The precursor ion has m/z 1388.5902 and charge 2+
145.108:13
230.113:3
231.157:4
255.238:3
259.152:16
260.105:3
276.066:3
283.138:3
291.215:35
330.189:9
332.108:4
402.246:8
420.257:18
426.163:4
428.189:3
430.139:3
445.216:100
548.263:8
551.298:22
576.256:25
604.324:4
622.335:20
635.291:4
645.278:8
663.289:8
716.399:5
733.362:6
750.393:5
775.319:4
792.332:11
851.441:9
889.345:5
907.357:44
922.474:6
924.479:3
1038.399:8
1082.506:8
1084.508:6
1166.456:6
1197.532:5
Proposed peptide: (+144.10)-NADMSEDMQQDAVDC(+57.02)ATQAMEK(+144.10)
Reliability: high, 99%
Other possibilities: nothing close
Modified residues: an iTRAQ 4-plex tag on the N-terminus, carbamidomethylation on C15 and an iTRAQ 4-plex tag on K22
Share of listed intensity explained: 93%
Backbone bonds with an ion: 18 of 21
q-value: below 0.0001
From protein: Dynein light chain 2, cytoplasmic (Dynll2, Q9D0M5)
Precursor neutral mass: 2775.166 Da
Assignments: 291.215 (y(1)); 420.257 (y(2)); 551.298 (y(3)); 622.335 (y(4)); 750.393 (y(5)); 851.441 (y(6)); 922.474 (y(7)); 1082.506 (y(8)); 1197.532 (y(9)); 259.152 (b(1)); 330.189 (b(2)); 445.216 (b(3)); 576.256 (b(4)); 663.289 (b(5)); 792.332 (b(6)); 907.357 (b(7)); 1038.399 (b(8)); 1166.456 (b(9)); 402.246 (y(2)-H2O); 604.324 (y(4)-H2O); 733.362 (y(5)-NH3); 428.189 (b(3)-NH3); 645.278 (b(5)-H2O); 889.345 (b(7)-H2O); 231.157 (a(1)); 548.263 (a(4)); 635.291 (a(5)); 230.113 (internal-TQ); 260.105 (internal-MQ); 276.066 (internal-DC(+57.02)); 332.108 (internal-SED); 145.108 (cleaved tag)

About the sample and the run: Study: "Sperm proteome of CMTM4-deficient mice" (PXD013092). This sample is of Mus musculus origin. Sample conditions: material: sperm; itraq mix: Cmtm4 knockout and wild type. Enzymatic digestion was performed using trypsin. Instrument | Q Exactive.